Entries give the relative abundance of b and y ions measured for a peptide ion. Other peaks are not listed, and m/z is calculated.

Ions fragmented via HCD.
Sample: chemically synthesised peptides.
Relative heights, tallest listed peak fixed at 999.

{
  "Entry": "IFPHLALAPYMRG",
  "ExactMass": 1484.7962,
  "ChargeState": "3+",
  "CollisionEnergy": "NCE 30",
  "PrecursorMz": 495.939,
  "peak_list": [[261.16,180,"b2"],[312.15,742,"y5++"],[347.67,98,"y6++"],[363.18,115,"y3"],[495.27,107,"b4"],[496.27,204,"y9++"],[526.24,437,"y4"],[564.80,152,"y10++"],[613.33,151,"y11++"],[623.30,999,"y5"],[679.39,232,"b6"],[694.33,155,"y6"],[792.48,107,"b7"],[807.42,152,"y7"],[878.46,217,"y8"],[991.54,183,"y9"]]
}

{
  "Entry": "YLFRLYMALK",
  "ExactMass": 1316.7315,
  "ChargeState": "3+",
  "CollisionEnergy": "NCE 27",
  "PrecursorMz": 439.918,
  "peak_list": [[147.11,238,"y1"],[260.20,83,"y2"],[277.15,56,"b2"],[331.23,21,"y3"],[447.77,22,"y7++"],[462.27,27,"y4"],[521.30,999,"y8++"],[577.84,701,"y9++"],[580.32,25,"b4"],[625.34,19,"y5"]]
}

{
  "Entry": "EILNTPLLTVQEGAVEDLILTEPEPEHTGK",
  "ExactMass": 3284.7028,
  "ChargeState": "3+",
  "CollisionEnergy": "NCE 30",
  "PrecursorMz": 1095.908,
  "peak_list": [[204.13,22,"y2"],[243.13,545,"b2"],[305.18,96,"y3"],[356.22,131,"b3"],[442.24,118,"y4"],[447.72,30,"y8++"],[470.26,144,"b4"],[571.31,354,"b5"],[619.31,27,"y11++"],[668.34,420,"y6"],[732.39,66,"y13++"],[781.45,164,"b7"],[797.38,22,"y7"],[894.43,999,"y8"],[903.96,76,"y16++"],[939.48,20,"y17++"],[967.99,22,"y18++"],[1023.47,260,"y9"],[1124.52,502,"y10"],[1146.07,49,"y21++"],[1196.60,107,"y22++"],[1237.61,493,"y11"],[1253.14,56,"y23++"],[1350.69,195,"y12"],[1358.21,386,"y25++"],[1463.77,82,"y13"],[1465.75,26,"y27++"],[1479.81,63,"b14"],[1578.80,66,"y14"],[1578.84,66,"y29++"],[1707.84,57,"y15"]]
}

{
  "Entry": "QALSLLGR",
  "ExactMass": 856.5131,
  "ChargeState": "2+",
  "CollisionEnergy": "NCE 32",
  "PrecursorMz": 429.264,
  "peak_list": [[175.12,183,"y1"],[200.10,119,"b2"],[229.66,10,"y4++"],[232.14,356,"y2"],[273.17,4,"y5++"],[313.19,64,"b3"],[329.72,4,"y6++"],[345.22,496,"y3"],[400.22,3,"b4"],[458.31,379,"y4"],[545.34,999,"y5"],[658.42,695,"y6"],[683.41,32,"b7"],[729.46,153,"y7"]]
}

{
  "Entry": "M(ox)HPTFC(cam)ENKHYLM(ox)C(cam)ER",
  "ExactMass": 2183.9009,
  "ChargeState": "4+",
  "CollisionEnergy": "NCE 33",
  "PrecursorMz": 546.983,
  "peak_list": [[175.12,323,"y1"],[285.10,802,"b2"],[304.16,71,"y2"],[306.12,32,"y4++"],[362.66,58,"y5++"],[422.86,83,"y9+++"],[444.19,57,"y6++"],[464.19,390,"y3"],[483.20,179,"b4"],[512.72,338,"y7++"],[519.22,97,"y11+++"],[568.24,89,"y12+++"],[576.77,135,"y8++"],[601.93,34,"y13+++"],[611.23,497,"y4"],[630.27,168,"b5"],[633.79,214,"y9++"],[634.28,999,"y14+++"],[649.77,145,"b10++"],[679.96,38,"y15+++"],[698.31,244,"y10++"],[724.31,260,"y5"],[731.31,69,"b11++"],[778.33,278,"y11++"],[787.85,45,"b12++"],[790.30,48,"b6"],[851.86,307,"y12++"],[887.38,234,"y6"],[902.38,237,"y13++"],[1024.43,175,"y7"]]
}

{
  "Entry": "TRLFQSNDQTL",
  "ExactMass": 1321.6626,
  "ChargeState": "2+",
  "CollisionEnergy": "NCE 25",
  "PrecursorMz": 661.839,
  "peak_list": [[132.10,402,"y1"],[233.15,451,"y2"],[258.16,84,"b2"],[371.24,88,"b3"],[481.74,133,"b8++"],[518.31,255,"b4"],[545.77,141,"b9++"],[596.29,999,"b10++"],[646.37,423,"b5"],[733.40,186,"b6"],[847.44,254,"b7"],[962.47,361,"b8"],[1090.53,700,"b9"]]
}

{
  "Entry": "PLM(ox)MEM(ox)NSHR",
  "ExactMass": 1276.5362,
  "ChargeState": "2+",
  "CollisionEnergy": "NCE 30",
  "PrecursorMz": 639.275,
  "peak_list": [[175.12,676,"y1"],[211.14,999,"b2"],[358.18,217,"b3"],[513.25,225,"y4"],[534.21,851,"y8++"],[590.75,528,"y9++"],[789.33,197,"y6"]]
}

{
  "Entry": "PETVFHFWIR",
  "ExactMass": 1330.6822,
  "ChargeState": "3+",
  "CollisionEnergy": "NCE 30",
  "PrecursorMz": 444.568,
  "peak_list": [[175.12,207,"y1"],[227.10,129,"b2"],[288.20,104,"y2"],[328.15,83,"b3"],[356.18,203,"b6++"],[379.71,368,"y5++"],[427.22,55,"b4"],[453.24,296,"y6++"],[474.28,509,"y3"],[502.78,79,"y7++"],[553.30,277,"y8++"],[574.29,107,"b5"],[617.82,273,"y9++"],[621.35,999,"y4"],[711.35,71,"b6"],[758.41,376,"y5"],[905.48,301,"y6"],[1004.55,42,"y7"]]
}

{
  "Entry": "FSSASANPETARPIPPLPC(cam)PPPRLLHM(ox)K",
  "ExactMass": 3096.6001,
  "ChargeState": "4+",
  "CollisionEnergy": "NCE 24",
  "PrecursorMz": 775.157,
  "peak_list": [[147.11,31,"y1"],[235.11,432,"b2"],[294.15,44,"y2"],[322.14,63,"b3"],[393.18,86,"b4"],[480.21,51,"b5"],[552.82,129,"y9++"],[556.97,70,"y14+++"],[610.29,33,"b12++"],[665.29,76,"b7"],[679.05,35,"y17+++"],[681.36,363,"y11++"],[715.36,47,"b14++"],[736.41,44,"y19+++"],[786.43,37,"y13++"],[811.78,999,"y21+++"],[834.96,267,"y14++"],[849.79,397,"y22+++"],[873.47,474,"y23+++"],[902.48,833,"y24+++"],[926.16,269,"y25+++"],[955.17,571,"y26+++"],[984.18,147,"y27+++"],[984.51,394,"b27+++"],[1104.63,71,"y9"],[1361.72,42,"y11"]]
}

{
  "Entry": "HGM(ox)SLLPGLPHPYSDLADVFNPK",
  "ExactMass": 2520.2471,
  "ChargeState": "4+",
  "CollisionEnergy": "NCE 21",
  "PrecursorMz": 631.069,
  "peak_list": [[244.17,52,"y2"],[271.62,256,"b5++"],[302.68,34,"y5++"],[328.17,165,"b6++"],[358.21,27,"y3"],[360.19,65,"y6++"],[395.71,54,"y7++"],[429.16,40,"b4"],[461.74,20,"b9++"],[505.28,291,"y4"],[542.24,397,"b5"],[601.63,17,"b17+++"],[604.35,123,"y5"],[622.98,834,"y17+++"],[627.33,19,"b12++"],[639.98,19,"b18+++"],[655.32,437,"b6"],[660.68,47,"y18+++"],[673.00,19,"b19+++"],[683.34,18,"y12++"],[719.37,386,"y6"],[790.41,118,"y7"],[800.39,56,"y14++"],[809.40,33,"b8"],[809.89,414,"b15++"],[866.43,445,"b16++"],[885.45,42,"y16++"],[901.95,103,"b17++"],[922.48,18,"b9"],[933.97,999,"y17++"],[959.46,223,"b18++"],[990.51,49,"y18++"],[1009.00,21,"b19++"]]
}

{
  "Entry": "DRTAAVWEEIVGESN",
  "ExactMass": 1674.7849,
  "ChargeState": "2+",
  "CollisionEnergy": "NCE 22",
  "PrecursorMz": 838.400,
  "peak_list": [[133.06,254,"y1"],[220.09,560,"y2"],[349.14,120,"y3"],[406.16,902,"y4"],[444.22,99,"b4"],[505.23,850,"y5"],[515.26,180,"b5"],[529.75,186,"b9++"],[586.29,487,"b10++"],[614.33,903,"b6"],[618.31,255,"y6"],[635.82,570,"b11++"],[664.34,235,"b12++"],[728.86,589,"b13++"],[747.35,116,"y7"],[772.37,392,"b14++"],[780.89,93,"y14++"],[800.40,368,"b7"],[876.39,194,"y8"],[929.45,210,"b8"],[1058.49,418,"b9"],[1062.47,265,"y9"],[1171.57,798,"b10"],[1270.64,999,"b11"],[1327.66,91,"b12"],[1456.71,105,"b13"]]
}